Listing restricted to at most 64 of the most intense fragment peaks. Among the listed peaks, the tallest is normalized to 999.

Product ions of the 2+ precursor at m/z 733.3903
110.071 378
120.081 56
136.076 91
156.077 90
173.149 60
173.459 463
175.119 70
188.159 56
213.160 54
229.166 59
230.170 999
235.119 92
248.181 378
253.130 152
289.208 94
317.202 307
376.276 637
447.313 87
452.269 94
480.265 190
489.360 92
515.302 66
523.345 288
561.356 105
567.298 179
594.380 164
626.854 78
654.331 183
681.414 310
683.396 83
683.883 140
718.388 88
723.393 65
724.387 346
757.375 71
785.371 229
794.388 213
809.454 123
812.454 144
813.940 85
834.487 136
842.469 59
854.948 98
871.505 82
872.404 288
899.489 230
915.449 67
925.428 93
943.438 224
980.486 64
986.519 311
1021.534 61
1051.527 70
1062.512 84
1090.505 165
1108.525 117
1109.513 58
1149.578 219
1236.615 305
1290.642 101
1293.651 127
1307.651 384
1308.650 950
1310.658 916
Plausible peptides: {"[+229.1629]-SYSSMSAFK[+229.1629]": "very strong, 99%"}
Mass error: -1.9 ppm
Bonds covered: 8 of 8
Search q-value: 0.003
Protein match: Golgi-associated RAB2 interactor protein 3 (GARIN3, Q8TC56)
Position in protein: 14-22
Taxon: Homo sapiens
Neutral mass: 1464.766 Da
Specificity: one end was not made by the enzyme
Peak identities:
120.081	imm. F
136.076	imm. Y
230.170	intact tag
289.208	a1
317.202	b1
376.276	y1
452.269	a2
480.265	b2
523.345	y2
567.298	b3
594.380	y3
654.331	b4
681.414	y4
724.387	precursor-H2O++
757.375	a5
785.371	b5
812.454	y5
872.404	b6
899.489	y6
915.449	a7
925.428	b7-H2O
943.438	b7
986.519	y7
1062.512	a8
1090.505	b8
1149.578	y8

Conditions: Sample source (organism): Homo sapiens. Sperm proteins digested with trypsin; label-free LC-MS/MS proteomics and analysis of lysine modifications (trimethyl, butyryl, propionyl, malonyl). Protein cleavage by trypsin. Instrument: Orbitrap Fusion, HCD.